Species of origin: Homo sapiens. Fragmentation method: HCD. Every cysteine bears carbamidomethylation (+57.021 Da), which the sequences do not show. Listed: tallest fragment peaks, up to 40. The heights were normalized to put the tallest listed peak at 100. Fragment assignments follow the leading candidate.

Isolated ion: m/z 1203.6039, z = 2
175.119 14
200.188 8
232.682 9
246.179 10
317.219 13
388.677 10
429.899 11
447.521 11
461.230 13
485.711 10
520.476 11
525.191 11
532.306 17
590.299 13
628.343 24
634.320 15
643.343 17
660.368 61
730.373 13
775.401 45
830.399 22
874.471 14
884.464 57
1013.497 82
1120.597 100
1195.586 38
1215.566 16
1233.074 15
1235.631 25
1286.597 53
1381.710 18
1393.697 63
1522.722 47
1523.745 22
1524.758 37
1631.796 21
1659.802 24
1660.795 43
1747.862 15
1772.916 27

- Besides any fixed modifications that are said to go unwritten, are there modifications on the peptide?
  Yes, the following: deamidation on N12.

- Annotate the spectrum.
  y2 at 246.18 | y3 at 317.22 | y5 at 532.31 | y6 at 660.37 | y7 at 775.40 | y8 at 874.47 | y10 at 1120.60 | y11 at 1235.63 | y13 at 1393.70 | y14 at 1522.72 | y15 at 1659.80 | y15^2+ at 830.40 | y16 at 1772.92 | b6 at 634.32 | b8 at 884.46 | b9 at 1013.50 | b12 at 1286.60 | b15 at 1631.80 | y6-17 at 643.34 | b7-17 at 730.37 | y15 13C at 1660.80

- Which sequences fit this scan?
  1. GSLYNVLHEGTN[+0.9840]FVVDQSQAVK (99%)

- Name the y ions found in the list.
  y2, y3, y5, y6, y7, y8, y10, y11, y13, y14, y15 and y16.